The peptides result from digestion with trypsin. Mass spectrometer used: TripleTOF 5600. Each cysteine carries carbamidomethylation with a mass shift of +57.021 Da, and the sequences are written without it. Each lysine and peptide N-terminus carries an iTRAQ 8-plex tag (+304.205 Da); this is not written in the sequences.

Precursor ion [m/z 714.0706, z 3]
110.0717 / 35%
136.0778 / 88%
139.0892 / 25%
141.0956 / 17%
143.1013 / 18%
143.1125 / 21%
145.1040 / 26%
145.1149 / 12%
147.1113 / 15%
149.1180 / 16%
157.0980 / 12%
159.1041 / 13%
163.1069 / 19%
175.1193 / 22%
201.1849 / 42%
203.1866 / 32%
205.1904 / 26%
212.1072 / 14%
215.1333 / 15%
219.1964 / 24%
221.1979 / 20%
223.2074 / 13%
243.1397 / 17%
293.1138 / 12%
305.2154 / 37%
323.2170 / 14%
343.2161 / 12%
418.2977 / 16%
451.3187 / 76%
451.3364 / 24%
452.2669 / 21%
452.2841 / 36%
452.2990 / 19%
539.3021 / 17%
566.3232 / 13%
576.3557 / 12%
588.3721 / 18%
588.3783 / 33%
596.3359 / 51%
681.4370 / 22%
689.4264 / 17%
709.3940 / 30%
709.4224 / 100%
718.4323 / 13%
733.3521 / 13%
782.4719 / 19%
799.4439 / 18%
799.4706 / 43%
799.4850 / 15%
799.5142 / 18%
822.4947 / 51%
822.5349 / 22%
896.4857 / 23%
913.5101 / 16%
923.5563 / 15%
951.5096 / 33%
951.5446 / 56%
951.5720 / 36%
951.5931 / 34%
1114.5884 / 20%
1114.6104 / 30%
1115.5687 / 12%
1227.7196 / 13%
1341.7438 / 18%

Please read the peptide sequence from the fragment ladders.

Precursor m/z 714.0706, charge 3+, neutral mass 2139.190 Da.

Reading the y ions from the C-terminus, with water plus a proton (19.018) as the start:
y1 451.3187: +432.3009 = K(+304.21)
y2 588.3783: +137.0596 = H
y4 799.4706: +211.0923 = a gap that fits N + P (order open)
y5 913.5101: +114.0395 = N
Delta (MH+ - last y): 1226.69 = a gap that this step does not resolve

With a proton (1.007) as the starting point, the b ladder from the N-terminus reads:
b1 452.2841: +451.2768 = F with the terminal +304.21
b3 596.3359: +144.0518 = a gap that fits G + S (order open)
b4 709.4224: +113.0865 = L/I
b5 822.4947: +113.0723 = L/I
b6 951.5446: +129.0499 = E
b7 1114.6104: +163.0658 = Y
b9 1341.7438: +227.1334 = a gap that fits A + R, or L/I + N, or Q + V (order open)

Across the two ladders, b 1114.6104 to the complement of y 913.5101: 113.08 = L/I

That gives F[144.0518 Da]LLEYLN[211.0923 Da]HK; these steps do not settle the rest. I and L are not distinguished.

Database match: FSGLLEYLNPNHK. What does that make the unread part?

Gap 144.0518 -> SG (144.053)
Gap 211.0923 -> PN (211.096)
The peptide's calculated mass is 2139.194 Da.

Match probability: 99%
Matched peaks:
* 451.3187 = y1
* 588.3783 = y2
* 799.4706 = y4
* 913.5101 = y5
* 452.2841 = b1
* 596.3359 = b3
* 709.4224 = b4
* 822.4947 = b5
* 951.5446 = b6
* 1114.6104 = b7
* 1341.7438 = b9
* 896.4857 = y5-NH3
* 923.5563 = a6
* 110.0717 = Imm-H
* 136.0778 = Imm-Y
* 305.2154 = cleaved tag